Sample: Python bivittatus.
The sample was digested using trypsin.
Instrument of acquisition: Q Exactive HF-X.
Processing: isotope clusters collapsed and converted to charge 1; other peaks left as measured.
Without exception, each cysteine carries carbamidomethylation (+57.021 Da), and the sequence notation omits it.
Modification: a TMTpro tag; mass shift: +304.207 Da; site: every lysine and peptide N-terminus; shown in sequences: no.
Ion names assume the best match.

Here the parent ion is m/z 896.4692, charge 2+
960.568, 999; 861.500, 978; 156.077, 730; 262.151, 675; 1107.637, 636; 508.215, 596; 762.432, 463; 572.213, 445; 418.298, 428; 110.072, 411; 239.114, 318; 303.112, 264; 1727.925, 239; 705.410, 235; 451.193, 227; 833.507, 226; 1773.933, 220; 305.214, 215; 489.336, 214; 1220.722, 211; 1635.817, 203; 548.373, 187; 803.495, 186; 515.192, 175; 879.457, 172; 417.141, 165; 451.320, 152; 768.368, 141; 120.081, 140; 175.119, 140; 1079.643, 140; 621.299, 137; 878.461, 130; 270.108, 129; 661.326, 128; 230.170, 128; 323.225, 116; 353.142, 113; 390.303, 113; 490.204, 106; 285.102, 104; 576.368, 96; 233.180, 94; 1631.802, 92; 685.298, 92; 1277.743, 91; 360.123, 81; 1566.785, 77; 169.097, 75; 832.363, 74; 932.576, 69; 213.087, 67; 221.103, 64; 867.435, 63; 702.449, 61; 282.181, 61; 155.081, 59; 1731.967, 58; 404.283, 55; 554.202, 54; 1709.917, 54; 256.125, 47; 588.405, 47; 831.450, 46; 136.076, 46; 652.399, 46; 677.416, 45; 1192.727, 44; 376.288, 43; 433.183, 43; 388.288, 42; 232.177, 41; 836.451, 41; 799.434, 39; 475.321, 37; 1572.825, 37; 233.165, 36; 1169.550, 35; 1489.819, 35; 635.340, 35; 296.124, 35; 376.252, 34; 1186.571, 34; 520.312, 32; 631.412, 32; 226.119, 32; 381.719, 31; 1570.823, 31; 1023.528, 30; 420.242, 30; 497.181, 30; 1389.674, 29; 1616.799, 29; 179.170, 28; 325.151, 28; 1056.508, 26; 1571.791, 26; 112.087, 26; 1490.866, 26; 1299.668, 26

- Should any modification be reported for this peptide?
  Yes, it bears oxidation on M13.

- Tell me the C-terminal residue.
  Histidine [H].

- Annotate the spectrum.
  110.072 = Imm-H, 120.081 = Imm-F, 155.081 = internal-GP, 156.077 = y1, 213.087 = internal-PD, 239.114 = y2-CH4SO, 270.108 = internal-GPD, 285.102 = y2-H2O, 303.112 = y2, 305.214 = whole tag, 360.123 = internal-PDM(+15.99), 390.303 = a1, 417.141 = internal-GPDM(+15.99), 418.298 = b1, 451.193 = y4-CH4SO, 489.336 = b2, 497.181 = y4-H2O, 508.215 = y5-CH4SO, 515.192 = y4, 548.373 = a3, 554.202 = y5-H2O, 572.213 = y5, 576.368 = b3, 621.299 = y6-CH4SO, 677.416 = a4, 685.298 = y6, 705.410 = b4, 762.432 = b5, 768.368 = y7-CH4SO, 832.363 = y7, 833.507 = a6, 861.500 = b6, 867.435 = y8-CH4SO, 932.576 = a7, 960.568 = b7, 1023.528 = y10-CH4SO, 1079.643 = a8, 1107.637 = b8, 1192.727 = a9, 1220.722 = b9, 1277.743 = b10, 1489.819 = b12

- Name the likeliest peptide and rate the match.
  LASEGVVFIGPDM(+15.99)H (prob. 0.99)

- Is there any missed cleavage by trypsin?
  No.